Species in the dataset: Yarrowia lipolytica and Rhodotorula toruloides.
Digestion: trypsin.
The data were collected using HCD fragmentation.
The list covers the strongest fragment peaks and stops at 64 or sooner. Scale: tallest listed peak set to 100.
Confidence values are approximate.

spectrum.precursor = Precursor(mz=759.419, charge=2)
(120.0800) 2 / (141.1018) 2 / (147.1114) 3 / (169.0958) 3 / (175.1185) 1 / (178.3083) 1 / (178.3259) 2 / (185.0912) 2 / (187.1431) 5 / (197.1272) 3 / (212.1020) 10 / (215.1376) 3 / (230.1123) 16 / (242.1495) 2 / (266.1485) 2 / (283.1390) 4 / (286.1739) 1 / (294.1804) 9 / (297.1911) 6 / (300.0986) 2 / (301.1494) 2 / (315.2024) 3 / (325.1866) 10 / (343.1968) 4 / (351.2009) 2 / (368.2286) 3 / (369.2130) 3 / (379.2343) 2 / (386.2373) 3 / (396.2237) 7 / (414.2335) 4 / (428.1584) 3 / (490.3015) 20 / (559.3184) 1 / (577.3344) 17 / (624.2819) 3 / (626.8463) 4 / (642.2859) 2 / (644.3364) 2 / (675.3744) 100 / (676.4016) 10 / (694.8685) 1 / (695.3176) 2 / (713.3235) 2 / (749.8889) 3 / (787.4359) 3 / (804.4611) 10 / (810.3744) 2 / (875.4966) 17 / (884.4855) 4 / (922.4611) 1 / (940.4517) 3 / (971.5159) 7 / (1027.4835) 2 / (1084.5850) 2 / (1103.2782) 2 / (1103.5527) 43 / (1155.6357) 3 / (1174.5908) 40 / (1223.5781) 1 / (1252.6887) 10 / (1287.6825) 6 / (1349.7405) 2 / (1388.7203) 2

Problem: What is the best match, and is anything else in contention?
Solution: PAPPAISPLEQLER
Estimated probability: 99%

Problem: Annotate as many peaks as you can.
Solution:
141.10 a2
169.10 b2
175.12 y1
266.15 b3
369.21 int(PAIS)
379.23 int(PPAI)
626.85 y11²⁺
675.37 y12²⁺
787.44 y6
884.49 y7
971.52 y8
1084.59 y9
1155.64 y10
1252.69 y11
1349.74 y12

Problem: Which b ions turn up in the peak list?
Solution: b2 and b3.